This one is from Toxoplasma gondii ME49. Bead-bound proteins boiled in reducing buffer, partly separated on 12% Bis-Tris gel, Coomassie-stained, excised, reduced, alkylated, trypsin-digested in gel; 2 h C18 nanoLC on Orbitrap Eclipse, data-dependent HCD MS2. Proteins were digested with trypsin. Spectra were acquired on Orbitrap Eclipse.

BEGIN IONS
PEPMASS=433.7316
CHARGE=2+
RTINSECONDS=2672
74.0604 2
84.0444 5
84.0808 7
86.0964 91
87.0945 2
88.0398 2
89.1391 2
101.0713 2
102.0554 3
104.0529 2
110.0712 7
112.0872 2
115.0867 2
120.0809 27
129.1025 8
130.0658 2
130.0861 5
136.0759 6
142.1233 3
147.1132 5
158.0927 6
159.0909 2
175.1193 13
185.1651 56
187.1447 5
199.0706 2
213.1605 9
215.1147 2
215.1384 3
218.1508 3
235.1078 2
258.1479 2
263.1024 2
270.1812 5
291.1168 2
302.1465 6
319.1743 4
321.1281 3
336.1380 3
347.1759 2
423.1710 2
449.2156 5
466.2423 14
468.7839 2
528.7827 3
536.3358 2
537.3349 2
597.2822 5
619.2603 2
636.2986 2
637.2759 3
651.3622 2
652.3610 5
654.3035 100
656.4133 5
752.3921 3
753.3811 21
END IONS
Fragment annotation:
| m/z | ion |
|---|---|
| 175.1193 | y1 |
| 319.1743 | y3 |
| 466.2423 | y4 |
| 597.2822 | y5 |
| 654.3035 | y6 |
| 213.1605 | b2 |
| 270.1812 | b3 |
| 158.0927 | y1-NH3 |
| 215.1147 | y2-NH3 |
| 302.1465 | y3-NH3 |
| 449.2156 | y4-NH3 |
| 636.2986 | y6-H2O |
| 637.2759 | y6-NH3 |
| 185.1651 | a2 |
| 235.1078 | internal FS |
| 336.1380 | internal GMF |
| 423.1710 | internal GMFS |
| 86.0964 | L/I immonium |
| 104.0529 | M immonium |
| 112.0872 | R-NH3 immonium |
| 120.0809 | F immonium |
Proposed peptide: LVGMFSGR (almost certain)
Mods: none
Elemental formula: C38H63N11O10S
Calculated mass: 865.4480 Da
Precursor error: +0.7 ppm
Explained intensity: 73%
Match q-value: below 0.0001
Source protein: Histidine--tRNA ligase, cytoplasmic (TGME49_280600, A0A125YMK6)
Residues: 1050-1057
Organism: Toxoplasma gondii
Neutral mass: 865.449 Da
Order not fixed by the main ion series: L1-V2, S6-G7